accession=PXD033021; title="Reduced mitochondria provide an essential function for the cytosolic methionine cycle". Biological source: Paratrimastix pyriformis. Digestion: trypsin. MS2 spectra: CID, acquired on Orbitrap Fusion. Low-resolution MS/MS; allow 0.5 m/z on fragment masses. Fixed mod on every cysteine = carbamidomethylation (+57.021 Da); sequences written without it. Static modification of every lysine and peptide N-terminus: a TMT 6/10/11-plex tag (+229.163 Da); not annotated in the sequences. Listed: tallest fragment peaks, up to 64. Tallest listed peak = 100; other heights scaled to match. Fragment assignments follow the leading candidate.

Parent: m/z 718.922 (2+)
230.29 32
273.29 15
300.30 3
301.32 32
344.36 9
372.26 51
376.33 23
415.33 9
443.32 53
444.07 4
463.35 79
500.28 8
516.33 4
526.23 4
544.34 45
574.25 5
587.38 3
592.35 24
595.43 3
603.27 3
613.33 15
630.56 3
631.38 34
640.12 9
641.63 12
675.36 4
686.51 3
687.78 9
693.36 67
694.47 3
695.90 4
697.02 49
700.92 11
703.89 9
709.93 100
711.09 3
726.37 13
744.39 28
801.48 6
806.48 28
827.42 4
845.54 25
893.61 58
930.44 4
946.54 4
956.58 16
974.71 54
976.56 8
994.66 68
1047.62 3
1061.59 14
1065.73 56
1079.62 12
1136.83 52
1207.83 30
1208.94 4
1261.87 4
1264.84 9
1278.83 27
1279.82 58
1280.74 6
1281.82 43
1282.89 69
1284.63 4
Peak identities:
- 273.29: a_1
- 301.32: b_1
- 344.36: a_2
- 372.26: b_2
- 376.33: y_1
- 415.33: a_3
- 443.32: b_3
- 463.35: y_2
- 516.33: a_4
- 526.23: b_4-H2O
- 544.34: b_4
- 592.35: y_3
- 613.33: b_5-H2O
- 631.38: b_5
- 675.36: y_4-H2O
- 693.36: y_4
- 694.47: y_4 isotope
- 709.93: precursor-H2O++
- 744.39: b_6
- 806.48: y_5
- 827.42: b_7-H2O
- 845.54: b_7
- 893.61: y_6
- 946.54: a_8
- 956.58: b_8-H2O
- 974.71: b_8
- 976.56: y_7-H2O
- 994.66: y_7
- 1047.62: y_8-H2O
- 1061.59: b_9
- 1065.73: y_8
- 1136.83: y_9
Best candidate: AAATSLTESK (almost certain)
PTMs: only the fixed ones
Molecular formula: C56[13C]8H111N13[15N]2O21
Calculated monoisotopic mass: 1435.8288 Da
Matched intensity: 68%
Cleavages seen: 9 of 9
From protein: Nucleolar protein 58 (PAPYR_4660, A0ABQ8URK7)
Protein positions: 53-62
Organism: Paratrimastix pyriformis
Precursor neutral mass: 1435.829 Da